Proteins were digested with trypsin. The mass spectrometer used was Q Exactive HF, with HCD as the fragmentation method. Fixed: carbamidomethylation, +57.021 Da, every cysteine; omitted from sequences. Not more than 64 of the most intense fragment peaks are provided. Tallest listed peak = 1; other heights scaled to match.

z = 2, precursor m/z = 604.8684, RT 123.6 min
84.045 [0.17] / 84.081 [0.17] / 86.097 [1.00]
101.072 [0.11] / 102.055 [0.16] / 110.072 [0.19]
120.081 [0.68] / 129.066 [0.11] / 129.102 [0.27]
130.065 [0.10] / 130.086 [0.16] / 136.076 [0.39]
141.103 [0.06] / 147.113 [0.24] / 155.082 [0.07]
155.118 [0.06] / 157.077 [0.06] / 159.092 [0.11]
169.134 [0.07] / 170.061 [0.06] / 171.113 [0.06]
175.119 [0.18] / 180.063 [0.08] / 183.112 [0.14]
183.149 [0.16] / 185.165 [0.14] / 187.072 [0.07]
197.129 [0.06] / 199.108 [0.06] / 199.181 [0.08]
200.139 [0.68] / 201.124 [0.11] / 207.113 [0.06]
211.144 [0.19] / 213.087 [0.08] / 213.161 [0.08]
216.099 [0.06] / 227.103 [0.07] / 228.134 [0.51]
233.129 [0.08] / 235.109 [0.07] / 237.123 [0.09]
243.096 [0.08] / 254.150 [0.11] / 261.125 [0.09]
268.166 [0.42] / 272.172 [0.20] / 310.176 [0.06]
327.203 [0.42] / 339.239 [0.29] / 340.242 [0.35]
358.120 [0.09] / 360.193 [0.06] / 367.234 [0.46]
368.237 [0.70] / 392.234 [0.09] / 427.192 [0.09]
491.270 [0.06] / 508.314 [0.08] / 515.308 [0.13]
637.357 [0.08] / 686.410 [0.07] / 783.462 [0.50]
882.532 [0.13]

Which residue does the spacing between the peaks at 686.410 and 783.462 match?
gap=97.052; residue=proline (P); residue mass=97.053

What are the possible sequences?
- NLVVPPSLLEK, probability 0.98

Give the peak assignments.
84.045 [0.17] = imm. E-H2O / 84.081 [0.17] = imm. K-NH3 / 86.097 [1.00] = imm. L/I
101.072 [0.11] = ? / 102.055 [0.16] = imm. E / 110.072 [0.19] = ?
120.081 [0.68] = ? / 129.066 [0.11] = ? / 129.102 [0.27] = y1-H2O
130.065 [0.10] = ? / 130.086 [0.16] = y1-NH3 / 136.076 [0.39] = ?
141.103 [0.06] = ? / 147.113 [0.24] = y1 / 155.082 [0.07] = ?
155.118 [0.06] = ? / 157.077 [0.06] = ? / 159.092 [0.11] = ?
169.134 [0.07] = ? / 170.061 [0.06] = ? / 171.113 [0.06] = ?
175.119 [0.18] = ? / 180.063 [0.08] = ? / 183.112 [0.14] = ?
183.149 [0.16] = ? / 185.165 [0.14] = ? / 187.072 [0.07] = ?
197.129 [0.06] = ? / 199.108 [0.06] = ? / 199.181 [0.08] = ?
200.139 [0.68] = a2 / 201.124 [0.11] = ? / 207.113 [0.06] = ?
211.144 [0.19] = ? / 213.087 [0.08] = ? / 213.161 [0.08] = ?
216.099 [0.06] = ? / 227.103 [0.07] = ? / 228.134 [0.51] = b2
233.129 [0.08] = ? / 235.109 [0.07] = ? / 237.123 [0.09] = ?
243.096 [0.08] = ? / 254.150 [0.11] = ? / 261.125 [0.09] = ?
268.166 [0.42] = ? / 272.172 [0.20] = ? / 310.176 [0.06] = b3-NH3
327.203 [0.42] = b3 / 339.239 [0.29] = ? / 340.242 [0.35] = ?
358.120 [0.09] = ? / 360.193 [0.06] = ? / 367.234 [0.46] = ?
368.237 [0.70] = ? / 392.234 [0.09] = y7^2+ / 427.192 [0.09] = ?
491.270 [0.06] = ? / 508.314 [0.08] = internal PPSLL / 515.308 [0.13] = ?
637.357 [0.08] = internal PPSLLE / 686.410 [0.07] = y6 / 783.462 [0.50] = y7
882.532 [0.13] = y8

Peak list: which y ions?
y1, y6, y7 and y8.

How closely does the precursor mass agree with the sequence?
The calculated m/z comes out at 604.8661, for an error of +3.8 ppm.